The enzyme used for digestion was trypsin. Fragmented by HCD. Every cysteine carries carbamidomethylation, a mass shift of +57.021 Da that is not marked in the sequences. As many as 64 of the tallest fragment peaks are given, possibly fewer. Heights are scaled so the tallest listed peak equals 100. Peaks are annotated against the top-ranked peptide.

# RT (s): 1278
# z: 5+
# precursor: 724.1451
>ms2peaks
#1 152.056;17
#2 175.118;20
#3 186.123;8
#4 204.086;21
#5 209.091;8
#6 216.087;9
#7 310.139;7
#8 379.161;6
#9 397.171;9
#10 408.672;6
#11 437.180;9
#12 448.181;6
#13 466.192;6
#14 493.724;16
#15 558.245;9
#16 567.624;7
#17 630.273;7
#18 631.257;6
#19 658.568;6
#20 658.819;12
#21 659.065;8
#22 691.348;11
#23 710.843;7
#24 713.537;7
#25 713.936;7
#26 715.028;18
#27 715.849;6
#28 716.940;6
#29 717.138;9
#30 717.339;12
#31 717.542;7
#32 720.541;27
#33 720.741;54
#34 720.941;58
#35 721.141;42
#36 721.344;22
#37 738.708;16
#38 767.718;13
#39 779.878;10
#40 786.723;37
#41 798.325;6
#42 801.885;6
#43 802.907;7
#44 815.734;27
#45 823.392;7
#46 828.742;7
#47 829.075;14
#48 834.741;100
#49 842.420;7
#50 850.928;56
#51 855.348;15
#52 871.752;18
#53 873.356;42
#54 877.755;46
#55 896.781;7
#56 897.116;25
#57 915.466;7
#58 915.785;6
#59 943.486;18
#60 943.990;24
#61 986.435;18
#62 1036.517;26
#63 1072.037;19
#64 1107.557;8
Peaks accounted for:
175.118: y1
186.123: GK internal
209.091: b2-H2O
310.139: b3-H2O
397.171: b4-H2O
567.624: y14+++
630.273: PTSSEQ internal
631.257: b6
691.348: y18+++
715.028: y19+++
720.541: p-H2O^5
720.741: p-NH3^5
720.941: p-NH3^5 13C
721.141: p-NH3^5 13C2
721.344: p-NH3^5 13C3
738.708: y20+++
767.718: y21+++
786.723: y22+++
798.325: b8-H2O
815.734: y23+++
834.741: y24+++
842.420: y14-NH3++
850.928: y14++
855.348: b9-H2O
873.356: b9
877.755: y25+++
943.486: y16++
943.990: y16++ 13C
986.435: b10
1036.517: y18++
1072.037: y19++
1107.557: y20++
Suggested sequence: EPTSSEQGGLEGSGSAAGEGKPALSEEERQEQTKR
Reliability: very likely
PTMs: none
Chemical formula: C145H238N46O62
Theoretical neutral mass: 3615.6885 Da
Error: +0.2 ppm
Cleavages seen: 13 of 34
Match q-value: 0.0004
Precursor neutral mass: 3615.689 Da
Stretches of unproven order: E1-E6, Q7-G9, G18-E19, G20-K21, P22-K34